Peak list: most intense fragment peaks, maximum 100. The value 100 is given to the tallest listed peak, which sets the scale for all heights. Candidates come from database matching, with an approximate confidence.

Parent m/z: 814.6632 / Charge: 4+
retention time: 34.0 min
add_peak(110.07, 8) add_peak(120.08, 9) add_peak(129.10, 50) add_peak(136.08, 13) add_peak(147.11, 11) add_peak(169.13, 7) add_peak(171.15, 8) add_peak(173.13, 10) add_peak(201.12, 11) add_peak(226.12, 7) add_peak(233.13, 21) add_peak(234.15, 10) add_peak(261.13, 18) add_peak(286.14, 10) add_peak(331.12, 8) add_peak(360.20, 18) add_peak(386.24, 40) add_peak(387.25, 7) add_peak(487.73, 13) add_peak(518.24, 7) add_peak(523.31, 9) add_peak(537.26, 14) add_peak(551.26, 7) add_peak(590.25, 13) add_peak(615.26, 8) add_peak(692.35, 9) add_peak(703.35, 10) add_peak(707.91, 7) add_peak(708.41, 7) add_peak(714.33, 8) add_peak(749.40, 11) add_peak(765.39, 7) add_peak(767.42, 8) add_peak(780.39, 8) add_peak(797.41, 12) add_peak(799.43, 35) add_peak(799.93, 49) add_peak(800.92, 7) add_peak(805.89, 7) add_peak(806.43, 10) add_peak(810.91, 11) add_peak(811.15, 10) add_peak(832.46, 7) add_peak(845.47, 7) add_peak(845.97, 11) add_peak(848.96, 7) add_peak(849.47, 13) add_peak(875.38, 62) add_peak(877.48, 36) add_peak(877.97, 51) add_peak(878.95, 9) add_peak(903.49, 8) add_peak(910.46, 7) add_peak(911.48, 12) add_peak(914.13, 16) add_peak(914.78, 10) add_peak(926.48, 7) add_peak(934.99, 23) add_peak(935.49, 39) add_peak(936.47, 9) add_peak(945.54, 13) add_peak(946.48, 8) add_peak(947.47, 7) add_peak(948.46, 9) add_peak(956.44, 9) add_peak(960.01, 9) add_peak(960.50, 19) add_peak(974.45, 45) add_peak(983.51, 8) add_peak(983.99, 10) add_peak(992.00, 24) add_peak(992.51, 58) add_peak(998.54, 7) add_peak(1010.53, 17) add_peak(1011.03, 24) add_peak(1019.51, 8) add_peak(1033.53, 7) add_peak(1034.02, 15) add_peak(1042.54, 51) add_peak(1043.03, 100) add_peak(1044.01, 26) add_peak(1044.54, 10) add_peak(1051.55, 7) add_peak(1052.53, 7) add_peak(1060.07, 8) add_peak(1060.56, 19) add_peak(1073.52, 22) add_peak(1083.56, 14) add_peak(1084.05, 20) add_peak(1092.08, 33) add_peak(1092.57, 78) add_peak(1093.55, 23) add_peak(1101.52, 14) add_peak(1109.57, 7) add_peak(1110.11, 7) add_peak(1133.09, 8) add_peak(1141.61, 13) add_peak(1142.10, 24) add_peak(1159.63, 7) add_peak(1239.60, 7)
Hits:
1. M[Oxidation]LVDDLGDVVVTNDGVTILREM[Oxidation]SVEHPAAK: almost certain, 99%
Mods: oxidation on M1 and oxidation on M22
Molecular formula: C138H231N37O49S2
Backbone bonds with an ion: 17 of 29
Observed mass: 3254.624 Da
Order not fixed by the main ion series: M1-L2, G7-D8, T17-I18, L19-E25, P27-A29
Ion assignments: 147.11 y1, 386.24 y4, 523.31 y5, 692.35 y12^2+, 799.43 y14^2+, 848.96 y15^2+, 877.48 y16^2+, 934.99 y17^2+, 992.00 y18^2+, 1042.54 y19^2+, 1092.08 y20^2+, 1141.61 y21^2+, 261.13 b2, 360.20 b3, 590.25 b5, 703.35 b6, 875.38 b8, 974.45 b9, 1073.52 b10, 129.10 y1-H2O, 201.12 y2-NH3, 767.42 y14-CH4SO^2+, 845.47 y16-CH4SO^2+, 926.48 y17-NH3^2+, 960.01 y18-CH4SO^2+, 1010.53 y19-CH4SO^2+, 1033.53 y19-H2O^2+, 1034.02 y19-NH3^2+, 1060.07 y20-CH4SO^2+, 1083.56 y20-NH3^2+, 1133.09 y21-NH3^2+, 910.46 b9-CH4SO, 956.44 b9-H2O, 233.13 a2, 286.14 internal DLG, 331.12 internal TND, 110.07 imm(H), 799.93 y14^2+ isotope, 845.97 y16-CH4SO^2+ isotope, 849.47 y15^2+ isotope, 935.49 y17^2+ isotope, 1011.03 y19-CH4SO^2+ isotope, 1043.03 y19^2+ isotope

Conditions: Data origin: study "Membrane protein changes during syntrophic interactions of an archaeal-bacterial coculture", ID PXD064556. The study's record names Nitratidesulfovibrio vulgaris str. Hildenborough and Methanococcus maripaludis S2. Recorded for this sample: treatment: monoculture; material: whole cells; medium: CCMA medium, anaerobic, 37 °C; time: stationary phase. Enzyme used for proteolysis: trypsin. Instrument = Orbitrap Exploris 480; fragmentation = HCD.